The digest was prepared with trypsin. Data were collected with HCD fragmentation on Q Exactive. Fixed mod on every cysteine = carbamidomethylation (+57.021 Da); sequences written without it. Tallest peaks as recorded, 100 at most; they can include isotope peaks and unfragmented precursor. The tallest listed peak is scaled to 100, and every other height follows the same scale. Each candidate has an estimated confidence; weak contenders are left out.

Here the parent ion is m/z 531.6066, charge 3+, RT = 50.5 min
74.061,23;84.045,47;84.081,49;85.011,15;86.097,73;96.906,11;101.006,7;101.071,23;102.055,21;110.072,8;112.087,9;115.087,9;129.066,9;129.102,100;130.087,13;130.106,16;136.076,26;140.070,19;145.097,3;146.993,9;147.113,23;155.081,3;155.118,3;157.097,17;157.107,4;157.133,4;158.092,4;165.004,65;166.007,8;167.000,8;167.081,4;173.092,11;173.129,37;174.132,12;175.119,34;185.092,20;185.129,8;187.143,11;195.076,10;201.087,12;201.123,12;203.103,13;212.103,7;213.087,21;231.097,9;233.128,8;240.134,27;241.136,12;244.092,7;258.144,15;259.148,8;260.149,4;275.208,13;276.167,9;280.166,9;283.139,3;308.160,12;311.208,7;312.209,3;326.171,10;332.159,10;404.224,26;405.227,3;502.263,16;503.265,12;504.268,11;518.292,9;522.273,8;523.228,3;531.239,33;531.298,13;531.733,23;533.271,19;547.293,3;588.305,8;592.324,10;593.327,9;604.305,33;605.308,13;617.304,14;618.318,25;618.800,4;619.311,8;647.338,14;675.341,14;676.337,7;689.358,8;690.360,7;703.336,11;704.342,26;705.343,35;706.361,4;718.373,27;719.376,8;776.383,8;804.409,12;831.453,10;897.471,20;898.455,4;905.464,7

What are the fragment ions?
175.119 y1; 404.224 y4; 533.271 y5; 604.305 y6; 675.341 y7; 776.383 y8; 704.342 y14++; 547.293 b5; 618.318 b6; 689.358 b7; 157.107 y1-H2O; 158.092 y1-NH3; 74.061 imm T; 84.045 imm E-H2O; 84.081 imm K-NH3; 101.071 imm Q; 102.055 imm E; 112.087 imm R-NH3; 136.076 imm Y; 405.227 y4 isotope; 605.308 y6 isotope; 690.360 b7 isotope

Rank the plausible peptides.
KGTPYAAQTAAESAAR
Match confidence: 0.99